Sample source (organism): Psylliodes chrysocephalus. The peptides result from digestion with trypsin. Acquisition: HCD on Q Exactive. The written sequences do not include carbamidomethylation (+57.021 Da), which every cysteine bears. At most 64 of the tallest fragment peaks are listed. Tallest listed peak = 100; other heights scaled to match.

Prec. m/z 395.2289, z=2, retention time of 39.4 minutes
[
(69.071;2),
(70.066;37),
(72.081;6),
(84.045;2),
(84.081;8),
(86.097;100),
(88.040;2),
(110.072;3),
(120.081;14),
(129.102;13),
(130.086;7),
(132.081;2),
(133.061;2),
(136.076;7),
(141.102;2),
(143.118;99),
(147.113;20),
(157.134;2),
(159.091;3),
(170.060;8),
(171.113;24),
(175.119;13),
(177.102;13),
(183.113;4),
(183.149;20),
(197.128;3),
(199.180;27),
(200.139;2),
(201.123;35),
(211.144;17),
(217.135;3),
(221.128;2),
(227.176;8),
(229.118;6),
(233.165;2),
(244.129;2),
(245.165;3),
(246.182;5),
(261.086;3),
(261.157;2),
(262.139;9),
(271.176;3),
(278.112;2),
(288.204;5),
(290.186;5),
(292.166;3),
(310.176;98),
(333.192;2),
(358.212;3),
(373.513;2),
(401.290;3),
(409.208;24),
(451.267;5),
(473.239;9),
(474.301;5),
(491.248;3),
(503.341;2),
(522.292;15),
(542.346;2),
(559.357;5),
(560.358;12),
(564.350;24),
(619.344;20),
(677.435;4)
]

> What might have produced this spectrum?
GLPLFDK - almost certain

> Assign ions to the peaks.
147.113 y1 +K | 262.139 y2 +D | 409.208 y3 +F | 522.292 y4 +L | 619.344 y5 +P | 310.176 y5²⁺ | 171.113 b2 +GL | 129.102 y1-H2O | 130.086 y1-NH3 | 244.129 y2-H2O | 143.118 a2 | 183.149 internal LP-CO | 211.144 internal LP | 233.165 internal LF-CO | 261.157 internal LF | 358.212 internal PLF | 473.239 internal PLFD | 70.066 Imm-P | 84.081 Imm-K-NH3 | 86.097 Imm-L/I | 88.040 Imm-D | 120.081 Imm-F

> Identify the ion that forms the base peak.
m/z: 86.097 | Ion: Imm-L/I | Description: the immonium ion of leucine or isoleucine

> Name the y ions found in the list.
y1, y2, y3, y4 and y5.